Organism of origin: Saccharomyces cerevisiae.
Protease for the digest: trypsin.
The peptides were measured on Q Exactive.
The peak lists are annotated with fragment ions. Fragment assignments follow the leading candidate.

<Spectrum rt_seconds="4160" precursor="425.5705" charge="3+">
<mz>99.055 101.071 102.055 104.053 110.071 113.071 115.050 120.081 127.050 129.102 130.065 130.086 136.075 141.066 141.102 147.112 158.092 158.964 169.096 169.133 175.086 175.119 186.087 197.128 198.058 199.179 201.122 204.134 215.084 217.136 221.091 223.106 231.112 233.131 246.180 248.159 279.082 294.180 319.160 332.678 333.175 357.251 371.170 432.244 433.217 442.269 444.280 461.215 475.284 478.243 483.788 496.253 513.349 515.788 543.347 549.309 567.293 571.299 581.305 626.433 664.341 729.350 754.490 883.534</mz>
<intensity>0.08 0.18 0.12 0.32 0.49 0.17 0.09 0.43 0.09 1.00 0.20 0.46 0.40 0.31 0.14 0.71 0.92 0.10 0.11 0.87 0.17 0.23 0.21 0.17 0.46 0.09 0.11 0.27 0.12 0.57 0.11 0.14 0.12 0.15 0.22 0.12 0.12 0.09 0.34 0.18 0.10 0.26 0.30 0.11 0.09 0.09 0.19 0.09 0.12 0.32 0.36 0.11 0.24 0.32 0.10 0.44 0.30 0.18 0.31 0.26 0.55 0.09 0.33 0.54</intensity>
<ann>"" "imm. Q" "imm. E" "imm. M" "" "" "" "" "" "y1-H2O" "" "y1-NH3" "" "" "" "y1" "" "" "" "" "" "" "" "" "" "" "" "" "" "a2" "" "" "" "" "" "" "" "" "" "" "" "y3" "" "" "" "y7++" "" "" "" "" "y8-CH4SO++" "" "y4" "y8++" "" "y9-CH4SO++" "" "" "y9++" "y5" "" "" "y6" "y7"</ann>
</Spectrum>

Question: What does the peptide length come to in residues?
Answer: Number of residues: 10.

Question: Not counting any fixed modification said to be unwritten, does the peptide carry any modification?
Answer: Yes, namely oxidation on M3.

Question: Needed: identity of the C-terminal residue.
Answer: K, that is, lysine.

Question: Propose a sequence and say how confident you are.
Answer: {"IMM(+15.99)EQLRPLK": "98%"}

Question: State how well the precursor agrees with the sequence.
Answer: The calculated value is m/z 425.5702, and the resulting error is +0.8 ppm.